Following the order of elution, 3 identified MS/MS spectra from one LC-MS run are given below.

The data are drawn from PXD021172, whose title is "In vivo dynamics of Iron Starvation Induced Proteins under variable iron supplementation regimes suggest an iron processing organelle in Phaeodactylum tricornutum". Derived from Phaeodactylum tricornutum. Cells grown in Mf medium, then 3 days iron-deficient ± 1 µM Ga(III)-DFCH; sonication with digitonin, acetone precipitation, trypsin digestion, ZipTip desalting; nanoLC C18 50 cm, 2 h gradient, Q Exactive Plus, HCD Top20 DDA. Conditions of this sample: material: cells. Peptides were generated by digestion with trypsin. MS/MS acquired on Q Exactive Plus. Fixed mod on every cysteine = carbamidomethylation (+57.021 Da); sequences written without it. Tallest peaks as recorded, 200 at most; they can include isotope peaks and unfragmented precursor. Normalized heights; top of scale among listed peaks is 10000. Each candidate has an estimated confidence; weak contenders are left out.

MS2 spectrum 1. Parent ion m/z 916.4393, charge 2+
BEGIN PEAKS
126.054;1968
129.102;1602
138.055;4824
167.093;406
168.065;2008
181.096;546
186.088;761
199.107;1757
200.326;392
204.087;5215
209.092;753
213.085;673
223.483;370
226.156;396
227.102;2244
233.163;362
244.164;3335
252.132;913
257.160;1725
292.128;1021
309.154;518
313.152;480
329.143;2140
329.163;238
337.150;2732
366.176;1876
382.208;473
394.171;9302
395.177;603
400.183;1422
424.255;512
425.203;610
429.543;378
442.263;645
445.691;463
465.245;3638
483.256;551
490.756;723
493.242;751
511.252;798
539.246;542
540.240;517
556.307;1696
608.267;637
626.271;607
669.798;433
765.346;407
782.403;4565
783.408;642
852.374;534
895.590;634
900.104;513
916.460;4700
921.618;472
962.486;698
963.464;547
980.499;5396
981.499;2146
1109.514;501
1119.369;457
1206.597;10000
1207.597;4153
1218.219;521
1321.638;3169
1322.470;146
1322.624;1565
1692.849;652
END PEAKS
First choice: EPAGGVDPEPTPENPTPK
Reliability: 90%
Theoretical neutral mass: 1830.8636 Da; Precursor mass error: +0.3 ppm; From protein: FAD-binding domain-containing protein (PTTT1_LOCUS11460, A0A8J9S2H2); Position in protein: 384-401; Neutral mass: 1830.864 Da; Order not shown by the fragments: E1-P2, A3-V6, P8-E9, P10-T11, P12-E13, P15-T16, P17-K18
Labelled peaks: y2 (244.164), y4 (442.263), y5 (556.307), y7 (782.403), y9 (980.499), y9²⁺ (490.756), y11 (1206.597), y12 (1321.638), b2 (227.102), b6 (511.252), b7 (626.271), b9 (852.374), y1-H2O (129.102), y2-H2O (226.156), y4-H2O (424.255), y9-H2O (962.486), y9-NH3 (963.464), b2-H2O (209.092), b4-H2O (337.150), b5-H2O (394.171), b6-H2O (493.242), b7-H2O (608.267), a2 (199.107), a6 (483.256), internal-AGG (186.088), internal-DP (213.085), internal-NPT (313.152), internal-GGVD (329.143), internal-PAGGV (382.208), internal-PEPT (425.203), internal-PTPEN (539.246), b5-H2O 13C (395.177), y7 13C (783.408), y9 13C (981.499), y11 13C (1207.597)

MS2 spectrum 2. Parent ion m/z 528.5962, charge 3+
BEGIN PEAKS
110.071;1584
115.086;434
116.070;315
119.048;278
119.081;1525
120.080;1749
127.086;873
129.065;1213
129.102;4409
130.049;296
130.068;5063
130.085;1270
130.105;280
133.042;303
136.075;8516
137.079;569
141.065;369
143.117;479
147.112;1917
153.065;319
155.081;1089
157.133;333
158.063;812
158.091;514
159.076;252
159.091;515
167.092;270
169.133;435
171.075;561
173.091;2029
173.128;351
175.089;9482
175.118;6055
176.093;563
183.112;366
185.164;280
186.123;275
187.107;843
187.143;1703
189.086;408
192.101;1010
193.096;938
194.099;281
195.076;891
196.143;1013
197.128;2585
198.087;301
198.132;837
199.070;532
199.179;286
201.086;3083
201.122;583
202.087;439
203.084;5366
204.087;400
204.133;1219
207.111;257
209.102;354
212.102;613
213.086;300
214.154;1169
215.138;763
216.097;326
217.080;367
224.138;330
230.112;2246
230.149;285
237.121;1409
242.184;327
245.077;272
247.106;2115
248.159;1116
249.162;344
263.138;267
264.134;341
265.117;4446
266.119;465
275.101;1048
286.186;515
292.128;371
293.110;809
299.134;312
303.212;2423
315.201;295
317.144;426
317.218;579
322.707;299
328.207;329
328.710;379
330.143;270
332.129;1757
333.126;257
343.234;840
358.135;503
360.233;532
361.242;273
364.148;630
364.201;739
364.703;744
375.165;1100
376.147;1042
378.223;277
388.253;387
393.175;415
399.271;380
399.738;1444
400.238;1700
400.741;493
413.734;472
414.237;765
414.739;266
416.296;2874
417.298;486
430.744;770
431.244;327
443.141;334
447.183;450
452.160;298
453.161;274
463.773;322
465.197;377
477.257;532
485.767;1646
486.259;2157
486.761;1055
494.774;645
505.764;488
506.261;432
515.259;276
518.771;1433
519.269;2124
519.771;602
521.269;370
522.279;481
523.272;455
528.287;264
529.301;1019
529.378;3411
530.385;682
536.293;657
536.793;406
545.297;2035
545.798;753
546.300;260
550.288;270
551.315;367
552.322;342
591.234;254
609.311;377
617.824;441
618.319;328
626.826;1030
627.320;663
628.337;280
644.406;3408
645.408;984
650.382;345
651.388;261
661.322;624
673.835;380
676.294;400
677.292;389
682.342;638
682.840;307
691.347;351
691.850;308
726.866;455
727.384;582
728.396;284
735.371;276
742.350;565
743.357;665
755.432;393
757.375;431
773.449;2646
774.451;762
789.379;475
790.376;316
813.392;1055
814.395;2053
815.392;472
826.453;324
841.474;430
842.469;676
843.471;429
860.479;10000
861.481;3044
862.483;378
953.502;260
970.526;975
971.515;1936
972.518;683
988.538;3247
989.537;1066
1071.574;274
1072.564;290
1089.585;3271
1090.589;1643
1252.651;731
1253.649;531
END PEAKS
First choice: MAEYTQSEDIIKR
Reliability: 99%
Theoretical neutral mass: 1582.7661 Da; Precursor mass error: +0.4 ppm; From protein: Transketolase (PTTT1_LOCUS46362, A0A8J9SVE5); Position in protein: 211-223; Neutral mass: 1582.767 Da; Order not shown by the fragments: D9-I10
Labelled peaks: y1 (175.118), y2 (303.212), y3 (416.296), y5 (644.406), y5²⁺ (322.707), y6 (773.449), y7 (860.479), y7²⁺ (430.744), y8 (988.538), y8²⁺ (494.774), y9 (1089.585), y9²⁺ (545.297), y10 (1252.651), y10²⁺ (626.826), y11²⁺ (691.347), y12²⁺ (726.866), b2 (203.084), b3 (332.129), y1-NH3 (158.091), y2-NH3 (286.186), y3-NH3 (399.271), y6-H2O (755.432), y6-H2O²⁺ (378.223), y7-H2O (842.469), y8-H2O (970.526), y8-NH3 (971.515), y8-H2O²⁺ (485.767), y8-NH3²⁺ (486.259), y9-H2O (1071.574), y9-NH3 (1072.564), y9-H2O²⁺ (536.293), y10-H2O²⁺ (617.824), y11-H2O²⁺ (682.342), a2 (175.089), internal-AE-CO (173.091), internal-SE-CO (189.086), internal-QS-H2O (198.087), internal-SE-H2O (199.070), internal-AE (201.086), internal-TQ-H2O (212.102), internal-QS (216.097), internal-SE (217.080), internal-TQ (230.112), internal-YT-CO (237.121), internal-IK (242.184), internal-ED (245.077), internal-YT-H2O (247.106), internal-YT (265.117), internal-EY-H2O (275.101), internal-EY (293.110), internal-TQS-H2O (299.134), internal-TQS (317.144), internal-AEY (364.148), internal-YTQ-H2O (375.165), internal-YTQ (393.175), internal-AEYT (465.197), imm Y (136.075), imm Y 13C (137.079), a2 13C (176.093), b2 13C (204.087), internal-YT 13C (266.119), y3 13C (417.298), y7²⁺ 13C (431.244), y8-NH3²⁺ 13C (486.761), y9-H2O²⁺ 13C (536.793), y9²⁺ 13C (545.798), y9²⁺ 13C2 (546.300), y5 13C (645.408), y11-H2O²⁺ 13C (682.840), y11²⁺ 13C (691.850), y6 13C (774.451), y7-H2O 13C (843.471), y7 13C (861.481), y7 13C2 (862.483), y8-NH3 13C (972.518), y8 13C (989.537), y9 13C (1090.589), y10 13C (1253.649)

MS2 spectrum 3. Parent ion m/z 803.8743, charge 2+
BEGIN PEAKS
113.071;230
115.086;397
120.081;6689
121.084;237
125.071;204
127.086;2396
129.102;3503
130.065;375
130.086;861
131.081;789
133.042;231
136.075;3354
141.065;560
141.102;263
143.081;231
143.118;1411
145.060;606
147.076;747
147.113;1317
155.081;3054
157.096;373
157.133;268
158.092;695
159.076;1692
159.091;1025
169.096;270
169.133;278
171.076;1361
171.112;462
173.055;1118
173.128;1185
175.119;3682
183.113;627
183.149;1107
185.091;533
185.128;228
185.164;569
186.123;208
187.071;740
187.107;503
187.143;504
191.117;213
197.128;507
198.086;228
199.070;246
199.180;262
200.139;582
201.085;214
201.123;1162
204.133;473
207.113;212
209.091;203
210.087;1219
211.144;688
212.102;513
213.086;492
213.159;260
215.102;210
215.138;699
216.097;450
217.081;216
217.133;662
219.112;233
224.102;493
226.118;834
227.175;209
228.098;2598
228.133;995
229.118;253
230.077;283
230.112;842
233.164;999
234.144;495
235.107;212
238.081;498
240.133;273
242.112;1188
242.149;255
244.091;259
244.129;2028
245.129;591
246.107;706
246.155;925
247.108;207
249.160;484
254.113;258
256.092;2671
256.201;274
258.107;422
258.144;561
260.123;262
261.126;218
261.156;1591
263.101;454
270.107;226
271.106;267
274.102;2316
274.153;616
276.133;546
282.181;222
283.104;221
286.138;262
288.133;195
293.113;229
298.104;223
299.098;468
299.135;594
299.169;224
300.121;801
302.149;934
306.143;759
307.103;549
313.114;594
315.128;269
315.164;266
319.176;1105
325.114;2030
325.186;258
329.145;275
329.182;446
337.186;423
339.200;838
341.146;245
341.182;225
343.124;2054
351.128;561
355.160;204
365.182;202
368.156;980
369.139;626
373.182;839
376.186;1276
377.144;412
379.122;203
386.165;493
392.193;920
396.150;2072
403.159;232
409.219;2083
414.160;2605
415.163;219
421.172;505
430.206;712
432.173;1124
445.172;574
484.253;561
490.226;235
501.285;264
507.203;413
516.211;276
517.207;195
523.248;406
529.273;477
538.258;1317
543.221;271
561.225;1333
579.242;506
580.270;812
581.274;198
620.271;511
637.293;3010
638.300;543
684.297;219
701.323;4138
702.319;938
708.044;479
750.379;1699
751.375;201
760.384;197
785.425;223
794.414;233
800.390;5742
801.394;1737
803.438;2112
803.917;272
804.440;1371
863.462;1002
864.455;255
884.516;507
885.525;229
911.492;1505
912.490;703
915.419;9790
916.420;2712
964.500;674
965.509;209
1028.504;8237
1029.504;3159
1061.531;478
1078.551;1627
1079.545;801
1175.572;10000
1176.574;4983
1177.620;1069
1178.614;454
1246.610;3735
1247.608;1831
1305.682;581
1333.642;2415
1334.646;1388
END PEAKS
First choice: DGTSAFIDVYEYAR
Reliability: 99%
Theoretical neutral mass: 1605.7311 Da; Precursor mass error: +1.8 ppm; From protein: Uncharacterized protein (PTTT1_LOCUS13891, A0A8J9X2F1); Position in protein: 101-114; Neutral mass: 1605.734 Da; Order not shown by the fragments: D1-G2
Labelled peaks: y1 (175.119), y2 (246.155), y3 (409.219), y4 (538.258), y5 (701.323), y6 (800.390), y7 (915.419), y8 (1028.504), y9 (1175.572), y10 (1246.610), y11 (1333.642), b2 (173.055), b3 (274.102), b5 (432.173), b6 (579.242), y1-NH3 (158.092), y3-NH3 (392.193), y5-NH3 (684.297), b3-H2O (256.092), b4-H2O (343.124), b5-H2O (414.160), b6-H2O (561.225), a2 (145.060), a3 (246.107), internal-GT-CO (131.081), internal-GT-H2O (141.065), internal-GT (159.076), internal-DV-CO (187.107), internal-AF-CO (191.117), internal-ID-CO (201.123), internal-YA-CO (207.113), internal-DV (215.102), internal-AF (219.112), internal-ID (229.118), internal-YA (235.107), internal-TSA-H2O (242.112), internal-TSA (260.123), internal-SAF-H2O (288.133), internal-YE (293.113), internal-SAF (306.143), internal-FID (376.186), imm F (120.081), imm Y (136.075), imm F 13C (121.084), a3 13C (247.108), b5-H2O 13C (415.163), y6 13C (801.394), y7 13C (916.420), y8 13C (1029.504), y9 13C (1176.574), y10 13C (1247.608), y11 13C (1334.646)